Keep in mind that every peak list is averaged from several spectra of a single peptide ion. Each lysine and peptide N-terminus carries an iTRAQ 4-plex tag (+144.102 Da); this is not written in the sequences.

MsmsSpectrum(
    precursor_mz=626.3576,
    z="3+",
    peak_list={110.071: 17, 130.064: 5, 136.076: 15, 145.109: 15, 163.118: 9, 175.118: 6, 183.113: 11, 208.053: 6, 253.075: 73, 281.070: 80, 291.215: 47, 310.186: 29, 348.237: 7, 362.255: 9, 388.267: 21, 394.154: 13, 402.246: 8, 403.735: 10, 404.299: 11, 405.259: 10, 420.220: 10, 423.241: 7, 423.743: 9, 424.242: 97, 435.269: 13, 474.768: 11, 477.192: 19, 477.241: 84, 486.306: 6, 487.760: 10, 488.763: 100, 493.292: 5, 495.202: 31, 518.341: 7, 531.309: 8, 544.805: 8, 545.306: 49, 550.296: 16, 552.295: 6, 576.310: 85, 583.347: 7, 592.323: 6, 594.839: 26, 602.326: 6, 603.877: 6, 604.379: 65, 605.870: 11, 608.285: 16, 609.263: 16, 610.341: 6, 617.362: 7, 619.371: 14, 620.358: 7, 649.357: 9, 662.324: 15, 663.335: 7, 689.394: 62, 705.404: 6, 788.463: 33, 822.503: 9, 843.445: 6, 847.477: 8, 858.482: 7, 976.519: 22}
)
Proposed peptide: KSDIDEIVLVGGSTR
ID confidence: confident, 99%
Calculated monoisotopic mass: 1876.0509 Da
Order not fixed by the main ion series: K1-D3, I4-D5, G12-T14
Ion assignments:
* 175.118 = y1
* 420.220 = y4
* 477.241 = y5
* 576.310 = y6
* 689.394 = y7
* 788.463 = y8
* 619.371 = b3
* 310.186 = b3²⁺
* 847.477 = b5
* 424.242 = b5²⁺
* 976.519 = b6
* 488.763 = b6²⁺
* 545.306 = b7²⁺
* 594.839 = b8²⁺
* 620.358 = p-H2O³⁺
* 145.109 = tag ion

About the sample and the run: The specimen is from Plasmodium falciparum. Peptide fragmentation: HCD.